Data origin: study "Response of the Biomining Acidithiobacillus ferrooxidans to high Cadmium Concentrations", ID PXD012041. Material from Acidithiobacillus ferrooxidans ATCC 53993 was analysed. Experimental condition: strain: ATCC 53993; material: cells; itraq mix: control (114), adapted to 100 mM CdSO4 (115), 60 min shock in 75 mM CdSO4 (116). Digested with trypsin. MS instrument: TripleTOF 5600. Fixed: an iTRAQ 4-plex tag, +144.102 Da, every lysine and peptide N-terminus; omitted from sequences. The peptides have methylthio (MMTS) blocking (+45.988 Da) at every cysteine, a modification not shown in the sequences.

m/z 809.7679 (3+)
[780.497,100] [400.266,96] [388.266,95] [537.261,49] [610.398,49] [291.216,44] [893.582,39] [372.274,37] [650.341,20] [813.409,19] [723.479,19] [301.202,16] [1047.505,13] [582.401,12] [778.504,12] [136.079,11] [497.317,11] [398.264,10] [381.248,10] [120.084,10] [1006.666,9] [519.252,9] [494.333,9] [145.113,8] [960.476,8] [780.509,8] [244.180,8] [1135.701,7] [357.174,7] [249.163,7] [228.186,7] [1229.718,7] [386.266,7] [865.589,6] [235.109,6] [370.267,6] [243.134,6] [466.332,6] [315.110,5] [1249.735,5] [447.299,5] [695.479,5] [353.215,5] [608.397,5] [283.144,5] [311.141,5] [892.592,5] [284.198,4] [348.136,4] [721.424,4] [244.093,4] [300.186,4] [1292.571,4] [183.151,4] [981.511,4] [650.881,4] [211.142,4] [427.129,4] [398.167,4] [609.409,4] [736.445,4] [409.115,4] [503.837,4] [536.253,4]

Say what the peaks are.
ion	m/z
y1 +K	291.216
y2 +P	388.266
y3 +C	537.261
y4 +I	650.341
y5 +Y	813.409
y6 +F	960.476
y7 +S	1047.505
y9 +NM	1292.571
b1 +V	244.180
b2 +G	301.202
b3 +V	400.266
b4 +P	497.317
b5 +I	610.398
b6 +L	723.479
b7 +G	780.509
b8 +I	893.582
b9 +I	1006.666
b10 +E	1135.701
b11 +N	1249.735
y3-H2O	519.252
a3	372.274
a5	582.401
a8	865.589
internal-PI	211.142
internal-IE	243.134
internal-EN	244.093
internal-IEN	357.174
internal-PILG	381.248
internal-SFY	398.167
internal-PILGI	494.333
immonium Y	136.079

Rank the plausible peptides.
{"VGVPILGIIENMSFYICPK": 0.99}

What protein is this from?
Iron-sulfur cluster carrier protein (A4H96_07210, A0A179BJ60), residues 253 to 271 (shared; other genes: 1).

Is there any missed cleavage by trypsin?
It has none.

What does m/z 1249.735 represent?
That peak, m/z 1249.735, is b11: the first 11 residues (VGVPILGIIEN), charge 1+.

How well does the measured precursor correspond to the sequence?
-8.3 ppm, based on a calculated m/z of 809.7746.